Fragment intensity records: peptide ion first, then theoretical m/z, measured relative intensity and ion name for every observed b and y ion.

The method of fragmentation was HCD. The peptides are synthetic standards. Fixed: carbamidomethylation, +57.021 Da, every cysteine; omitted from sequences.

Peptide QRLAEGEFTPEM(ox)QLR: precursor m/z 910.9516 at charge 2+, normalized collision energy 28
175.1190 484 <y(1)>
285.1670 240 <b(2)>
563.2970 466 <y(4)>
598.3307 1000 <b(5)>
784.3948 494 <b(7)>
789.3923 390 <y(6)>
1032.5109 381 <b(9)>
1037.5084 440 <y(8)>
1223.5725 851 <y(10)>
1258.6062 505 <b(11)>
1536.7363 340 <y(13)>

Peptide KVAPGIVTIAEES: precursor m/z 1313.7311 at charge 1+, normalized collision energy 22
566.3661 171 <b(6)>
665.4344 314 <b(7)>
766.4822 218 <b(8)>
879.5662 1000 <b(9)>
950.6033 427 <b(10)>
1015.5306 898 <y(10)>
1079.6459 540 <b(11)>
1086.5677 312 <y(11)>
1208.6885 753 <b(12)>

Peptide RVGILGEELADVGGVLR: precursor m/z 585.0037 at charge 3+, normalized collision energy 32
175.1190 96 <y(1)>
256.1768 7 <b(2)>
270.1868 16 <b(5)++>
288.2030 45 <y(2)>
298.6976 13 <b(6)++>
300.6950 15 <y(6)++>
313.1983 12 <b(3)>
363.2189 46 <b(7)++>
387.2714 19 <y(3)>
426.2823 138 <b(4)>
427.7402 110 <b(8)++>
444.2929 196 <y(4)>
484.2822 78 <b(9)++>
501.3144 1000 <y(5)>
519.8007 22 <b(10)++>
539.3664 214 <b(5)>
577.3142 22 <b(11)++>
596.3879 142 <b(6)>
600.3828 420 <y(6)>
715.4097 659 <y(7)>
725.4304 316 <b(7)>
786.4468 505 <y(8)>
854.4730 974 <b(8)>
899.5309 97 <y(9)>
967.5571 172 <b(9)>
1028.5735 29 <y(10)>
1038.5942 50 <b(10)>
1153.6212 271 <b(11)>

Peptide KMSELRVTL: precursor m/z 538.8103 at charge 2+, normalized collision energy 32
132.1019 28 <y(1)>
233.1496 35 <y(2)>
260.1427 64 <b(2)>
347.1747 9 <b(3)>
373.2049 22 <b(6)++>
409.2425 7 <y(7)++>
422.7391 11 <b(7)++>
473.2629 38 <b(8)++>
476.2173 12 <b(4)>
488.3191 46 <y(4)>
601.4032 186 <y(5)>
730.4457 81 <y(6)>
745.4025 20 <b(6)>
817.4778 1000 <y(7)>
844.4709 11 <b(7)>
945.5186 10 <b(8)>
948.5182 856 <y(8)>

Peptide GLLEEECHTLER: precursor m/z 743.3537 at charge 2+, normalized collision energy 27
171.1128 192 <b(2)>
175.1190 167 <y(1)>
284.1969 243 <b(3)>
304.1616 103 <y(2)>
408.1951 14 <y(6)++>
413.2395 100 <b(4)>
417.2456 134 <y(3)>
472.7164 17 <y(7)++>
518.2933 256 <y(4)>
537.2377 179 <y(8)++>
542.2820 49 <b(5)>
601.7590 384 <y(9)++>
655.3522 254 <y(5)>
658.3010 1000 <y(10)++>
671.3246 39 <b(6)>
714.8430 101 <y(11)++>
815.3829 365 <y(6)>
831.3553 29 <b(7)>
944.4254 401 <y(7)>
968.4142 86 <b(8)>
1069.4619 64 <b(9)>
1073.4680 503 <y(8)>
1182.5459 44 <b(10)>
1202.5106 507 <y(9)>
1311.5885 83 <b(11)>
1315.5947 147 <y(10)>

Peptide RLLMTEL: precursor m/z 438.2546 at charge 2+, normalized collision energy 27
132.1019 574 <y(1)>
261.1445 33 <y(2)>
270.1924 30 <b(2)>
362.1922 23 <y(3)>
383.2765 218 <b(3)>
514.3170 378 <b(4)>
615.3647 387 <b(5)>
744.4073 1000 <b(6)>

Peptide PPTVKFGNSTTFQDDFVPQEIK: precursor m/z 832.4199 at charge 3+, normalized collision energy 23
147.1128 54 <y(1)>
260.1969 93 <y(2)>
389.2395 27 <y(3)>
395.2289 78 <b(4)>
523.3239 38 <b(5)>
565.7957 90 <b(11)++>
609.8037 77 <y(10)++>
614.3508 1000 <y(5)>
639.3299 72 <b(12)++>
683.3379 60 <y(11)++>
703.3591 211 <b(13)++>
713.4192 166 <y(6)>
733.8618 32 <y(12)++>
760.8726 230 <b(14)++>
818.3861 408 <b(15)++>
827.9016 46 <y(14)++>
841.4567 37 <b(8)>
860.4876 117 <y(7)>
891.9203 120 <b(16)++>
913.4338 49 <y(16)++>
941.4545 272 <b(17)++>
975.5146 137 <y(8)>
1029.5364 55 <b(10)>
1090.5415 342 <y(9)>
1118.5315 44 <b(20)++>
1130.5841 60 <b(11)>
1199.5999 69 <y(21)++>
1218.6001 143 <y(10)>
1277.6525 40 <b(12)>
1365.6685 82 <y(11)>
1466.7162 34 <y(12)>

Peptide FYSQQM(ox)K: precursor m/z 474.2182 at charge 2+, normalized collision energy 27
147.1128 195 <y(1)>
294.1482 70 <y(2)>
311.1390 183 <b(2)>
398.1711 13 <b(3)>
400.6840 56 <y(6)++>
422.2068 66 <y(3)>
550.2654 53 <y(4)>
637.2974 1000 <y(5)>
800.3607 220 <y(6)>

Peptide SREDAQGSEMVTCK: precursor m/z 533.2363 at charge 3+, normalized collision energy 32
147.1128 186 <y(1)>
244.1404 50 <b(2)>
244.6086 40 <b(4)++>
280.1272 151 <b(5)++>
307.1435 543 <y(2)>
319.6537 39 <y(5)++>
344.1565 95 <b(6)++>
372.6672 84 <b(7)++>
373.1830 70 <b(3)>
408.1911 1000 <y(3)>
416.1832 15 <b(8)++>
480.7045 16 <b(9)++>
488.2100 596 <b(4)>
507.2596 688 <y(4)>
559.2471 696 <b(5)>
638.3000 762 <y(5)>
687.3057 431 <b(6)>
744.3271 374 <b(7)>
767.3427 304 <y(6)>
831.3591 141 <b(8)>
854.3746 176 <y(7)>
911.3961 395 <y(8)>
960.4017 328 <b(9)>
1091.4423 64 <b(10)>

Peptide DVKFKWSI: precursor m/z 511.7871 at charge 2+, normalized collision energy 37
132.1019 628 <y(1)>
215.1026 323 <b(2)>
219.1339 1000 <y(2)>
402.7238 134 <b(6)++>
404.7394 772 <y(6)++>
405.2133 371 <y(3)>
446.2398 138 <b(7)++>
454.2737 255 <y(7)++>
490.2660 568 <b(4)>
533.3082 648 <y(4)>
618.3610 138 <b(5)>
680.3766 896 <y(5)>
804.4403 116 <b(6)>
808.4716 860 <y(6)>
891.4723 54 <b(7)>

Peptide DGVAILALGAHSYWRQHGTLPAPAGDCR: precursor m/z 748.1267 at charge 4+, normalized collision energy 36
173.0557 149 <b(2)>
175.1190 187 <y(1)>
272.1241 707 <b(3)>
335.1496 1000 <y(2)>
338.1476 249 <y(6)++>
343.1612 420 <b(4)>
422.1925 46 <y(8)++>
456.2453 101 <b(5)>
507.1980 111 <y(4)>
578.2351 165 <y(5)>
640.3665 47 <b(7)>
675.2879 498 <y(6)>
746.3250 122 <y(7)>
768.3784 60 <y(14)++>
807.7258 56 <y(22)+++>
843.3777 617 <y(8)>
847.4434 35 <b(25)+++>
861.4181 65 <y(15)++>
942.9498 73 <y(16)++>
956.4619 63 <y(9)>
986.4658 203 <y(17)++>
1017.5189 44 <b(19)++>
1054.9952 124 <y(18)++>
1057.5095 46 <y(10)>
1090.5138 42 <y(19)++>
1114.5310 84 <y(11)>
1119.0245 233 <y(20)++>
1158.1058 25 <b(22)++>
1175.5665 93 <y(21)++>
1211.0851 76 <y(22)++>
1267.6271 52 <y(23)++>

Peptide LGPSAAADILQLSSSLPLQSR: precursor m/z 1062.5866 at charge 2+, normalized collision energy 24
175.1190 41 <y(1)>
262.1510 115 <y(2)>
268.1656 8 <b(3)>
355.1976 17 <b(4)>
390.2096 83 <y(3)>
426.2347 68 <b(5)>
497.2718 94 <b(6)>
503.2936 27 <y(4)>
568.3090 96 <b(7)>
600.3464 1000 <y(5)>
683.3359 162 <b(8)>
713.4304 145 <y(6)>
796.4199 232 <b(9)>
800.4625 138 <y(7)>
887.4945 209 <y(8)>
909.5040 188 <b(10)>
974.5266 479 <y(9)>
977.5338 214 <y(19)++>
1006.0446 36 <y(20)++>
1037.5626 164 <b(11)>
1087.6106 286 <y(10)>
1150.6466 182 <b(12)>
1215.6692 301 <y(11)>
1237.6787 65 <b(13)>
1324.7107 24 <b(14)>
1328.7533 323 <y(12)>
1411.7427 39 <b(15)>
1441.8373 102 <y(13)>
1524.8268 96 <b(16)>
1556.8643 137 <y(14)>
1627.9014 117 <y(15)>
1698.9385 75 <y(16)>
1734.9636 11 <b(18)>
1769.9756 9 <y(17)>
1863.0222 12 <b(19)>

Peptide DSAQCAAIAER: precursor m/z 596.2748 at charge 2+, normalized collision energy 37
175.1190 302 <y(1)>
203.0663 188 <b(2)>
274.1034 53 <b(3)>
304.1616 80 <y(2)>
375.1987 354 <y(3)>
395.6974 10 <y(7)++>
402.1619 39 <b(4)>
459.7267 6 <y(8)++>
488.2827 245 <y(4)>
559.3198 414 <y(5)>
562.1926 16 <b(5)>
630.3569 578 <y(6)>
704.2668 5 <b(7)>
790.3876 1000 <y(7)>
918.4462 280 <y(8)>
989.4833 89 <y(9)>

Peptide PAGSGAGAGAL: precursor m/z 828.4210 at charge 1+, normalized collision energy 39
132.1019 173 <y(1)>
169.0972 816 <b(2)>
203.1390 182 <y(2)>
226.1186 1000 <b(3)>
260.1605 90 <y(3)>
313.1506 349 <b(4)>
331.1976 49 <y(4)>
370.1721 405 <b(5)>
388.2191 40 <y(5)>
441.2092 180 <b(6)>
459.2562 24 <y(6)>
498.2307 99 <b(7)>
569.2678 65 <b(8)>
626.2892 49 <b(9)>
697.3264 29 <b(10)>